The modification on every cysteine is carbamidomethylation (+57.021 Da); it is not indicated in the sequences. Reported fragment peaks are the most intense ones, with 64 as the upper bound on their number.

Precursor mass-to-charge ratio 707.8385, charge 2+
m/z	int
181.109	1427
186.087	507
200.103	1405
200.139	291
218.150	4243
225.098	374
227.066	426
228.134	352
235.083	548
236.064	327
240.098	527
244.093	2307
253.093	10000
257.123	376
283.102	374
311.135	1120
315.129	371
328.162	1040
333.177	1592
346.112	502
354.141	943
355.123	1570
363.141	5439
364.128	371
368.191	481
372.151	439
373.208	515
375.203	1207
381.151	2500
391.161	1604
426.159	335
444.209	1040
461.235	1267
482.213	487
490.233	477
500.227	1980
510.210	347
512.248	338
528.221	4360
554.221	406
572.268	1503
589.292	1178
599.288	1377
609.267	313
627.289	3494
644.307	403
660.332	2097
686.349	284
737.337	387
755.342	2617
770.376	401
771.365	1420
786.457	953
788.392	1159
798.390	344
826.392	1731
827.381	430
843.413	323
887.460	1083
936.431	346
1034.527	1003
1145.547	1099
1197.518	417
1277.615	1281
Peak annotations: 218.150 y2 +AK, 333.177 y3 +D, 461.235 y4 +Q, 589.292 y5 +Q, 660.332 y6 +A, 788.392 y7 +Q, 887.460 y8 +V, 1034.527 y9 +F, 1277.615 y11 +DQ, 253.093 b2 +HD, 381.151 b3 +Q, 528.221 b4 +F, 627.289 b5 +V, 755.342 b6 +Q, 826.392 b7 +A, 1197.518 b10 +QQD, 200.139 y2-H2O, 444.209 y4-NH3, 572.268 y5-NH3, 770.376 y7-H2O, 771.365 y7-NH3, 1145.547 y10-NH3, 235.083 b2-H2O, 363.141 b3-H2O, 364.128 b3-NH3, 510.210 b4-H2O, 737.337 b6-H2O, 936.431 b8-H2O, 225.098 a2, 500.227 a4, 798.390 a7, 200.103 int. QA, 228.134 int. VQ, 244.093 int. DQ, 257.123 int. QQ, 315.129 int. QDA, 328.162 int. QAQ, 372.151 int. QQD, 375.203 int. QFV, 391.161 int. DQF, 490.233 int. DQFV
Top hit: HDQFVQAQQDAK
Est. probability: 99%
Lower-ranked matches: nothing close
Chemical formula: C60H91N19O21 | Precursor mass error: -0.9 ppm | Source protein: Trichohyalin-plectin-homology domain-containing protein (LMXM_13_1110, E9APD5) | Protein's organism: Leishmania mexicana

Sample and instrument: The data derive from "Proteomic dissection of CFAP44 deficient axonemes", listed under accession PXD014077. Species of origin: Leishmania mexicana MHOM/GT/2001/U1103. Sample details: strain: MHOM/GT/2001/U1103 Cas9 T7; material: flagellar skeletons (axonemes) of promastigotes; genotype: parental (Cas9 T7); extract: detergent- and salt-insoluble flagellar skeleton fraction. Cleavage enzyme: trypsin. Fragmentation by HCD; spectra measured on Q Exactive.